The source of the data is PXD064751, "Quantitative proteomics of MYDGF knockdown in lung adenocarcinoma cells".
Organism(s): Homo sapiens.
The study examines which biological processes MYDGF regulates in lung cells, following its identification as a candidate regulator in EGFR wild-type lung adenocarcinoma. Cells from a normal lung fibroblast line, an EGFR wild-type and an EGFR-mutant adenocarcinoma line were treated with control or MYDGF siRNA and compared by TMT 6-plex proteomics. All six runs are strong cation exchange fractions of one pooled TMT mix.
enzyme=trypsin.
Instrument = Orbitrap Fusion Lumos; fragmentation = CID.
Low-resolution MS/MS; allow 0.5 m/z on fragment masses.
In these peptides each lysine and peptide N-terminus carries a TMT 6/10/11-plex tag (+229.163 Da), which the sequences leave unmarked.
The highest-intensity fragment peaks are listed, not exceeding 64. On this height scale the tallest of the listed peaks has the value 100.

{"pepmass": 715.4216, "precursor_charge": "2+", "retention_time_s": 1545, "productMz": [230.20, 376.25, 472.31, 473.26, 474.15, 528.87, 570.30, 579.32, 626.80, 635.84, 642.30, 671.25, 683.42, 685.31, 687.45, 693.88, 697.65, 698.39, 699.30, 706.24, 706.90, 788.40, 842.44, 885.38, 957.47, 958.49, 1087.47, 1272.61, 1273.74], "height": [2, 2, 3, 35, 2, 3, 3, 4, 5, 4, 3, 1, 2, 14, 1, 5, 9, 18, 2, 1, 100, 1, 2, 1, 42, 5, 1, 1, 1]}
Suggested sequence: IEGIAEDPK, confident
PTMs: only the fixed ones | Elemental formula: C58[13C]8H110N12[15N]2O20 | Calculated mass: 1428.8230 Da | Cleavages seen: 5 of 8 | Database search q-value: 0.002 | Residues the ladder does not order: I1-E2, G3-I4, A5-E6
Peak assignments: 376.25 -> y1 | 473.26 -> y2 | 472.31 -> b2 | 642.30 -> b4 | 842.44 -> b6 | 957.47 -> b7 | 570.30 -> y3-H2O | 685.31 -> a5 | 474.15 -> y2 isotope